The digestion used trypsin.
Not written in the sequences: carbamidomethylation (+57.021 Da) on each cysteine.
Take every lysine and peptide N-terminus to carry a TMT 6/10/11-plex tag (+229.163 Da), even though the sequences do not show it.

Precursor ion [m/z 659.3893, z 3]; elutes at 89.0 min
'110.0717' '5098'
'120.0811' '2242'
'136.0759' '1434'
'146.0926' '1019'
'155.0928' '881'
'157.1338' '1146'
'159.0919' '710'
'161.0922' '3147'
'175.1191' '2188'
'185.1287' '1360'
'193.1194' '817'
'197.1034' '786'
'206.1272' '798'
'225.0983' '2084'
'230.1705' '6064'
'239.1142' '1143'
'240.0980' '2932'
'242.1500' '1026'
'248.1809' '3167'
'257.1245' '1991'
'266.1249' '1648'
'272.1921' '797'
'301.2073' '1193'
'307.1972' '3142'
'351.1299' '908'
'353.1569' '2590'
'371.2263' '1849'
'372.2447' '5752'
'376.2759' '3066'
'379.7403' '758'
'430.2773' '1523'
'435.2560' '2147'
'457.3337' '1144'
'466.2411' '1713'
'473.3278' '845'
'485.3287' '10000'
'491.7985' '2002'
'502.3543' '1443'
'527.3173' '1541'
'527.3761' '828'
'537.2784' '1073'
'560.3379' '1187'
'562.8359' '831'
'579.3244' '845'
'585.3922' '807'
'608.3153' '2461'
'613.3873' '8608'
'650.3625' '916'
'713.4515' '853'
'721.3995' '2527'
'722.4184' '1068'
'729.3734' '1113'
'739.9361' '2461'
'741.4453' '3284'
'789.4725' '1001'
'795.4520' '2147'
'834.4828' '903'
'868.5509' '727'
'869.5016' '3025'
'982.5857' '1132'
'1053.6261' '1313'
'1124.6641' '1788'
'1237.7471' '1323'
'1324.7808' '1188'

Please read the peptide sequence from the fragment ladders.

Precursor m/z 659.3893 at 3+ works out to 1975.146 Da neutral mass.

For the b series, read from the N-terminus and start from a proton (1.007):
b1 301.2073: +300.2000 = A with the terminal +229.16
b2 372.2447: +71.0374 = A
b3 485.3287: +113.0840 = L/I
b4 613.3873: +128.0586 = Q
b5 741.4453: +128.0580 = Q
b6 869.5016: +128.0563 = Q
b7 982.5857: +113.0841 = L/I
b8 1053.6261: +71.0404 = A
b9 1124.6641: +71.0380 = A
b10 1237.7471: +113.0830 = L/I
b11 1324.7808: +87.0337 = S
The whole peptide (MH+ - H2O) lies 633.36 above the last b ion, matching residues not identified by this step

So far the sequence reads AALQQQLAALS(633.36 Da), with masses in place of the unread parts. Read L as L or I.

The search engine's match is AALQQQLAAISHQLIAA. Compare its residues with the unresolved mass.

633.36 = HQLIAA (calculated 633.360)
The whole peptide comes to 1975.142 Da, against 1975.146 measured.

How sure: secure, 99%
Marked peaks:
| m/z | ion |
|---|---|
| 110.07 | immonium H |
| 157.13 | internal-AL-CO |
| 161.09 | y2 |
| 185.13 | internal-AL |
| 197.10 | internal-SH-CO |
| 225.10 | internal-SH |
| 230.17 | tag ion |
| 242.15 | internal-LQ |
| 257.12 | internal-QQ |
| 266.12 | internal-HQ |
| 301.21 | b1 |
| 353.16 | internal-SHQ |
| 372.24 | b2 |
| 457.33 | a3 |
| 466.24 | internal-ISHQ |
| 485.33 | b3 |
| 585.39 | a4 |
| 613.39 | b4 |
| 713.45 | a5 |
| 721.40 | y7-H2O |
| 722.42 | b12-H2O++ |
| 741.45 | b5 |
| 795.45 | b13++ |
| 834.48 | y8-H2O |
| 869.50 | b6 |
| 982.59 | b7 |
| 1053.63 | b8 |
| 1124.66 | b9 |
| 1237.75 | b10 |
| 1324.78 | b11 |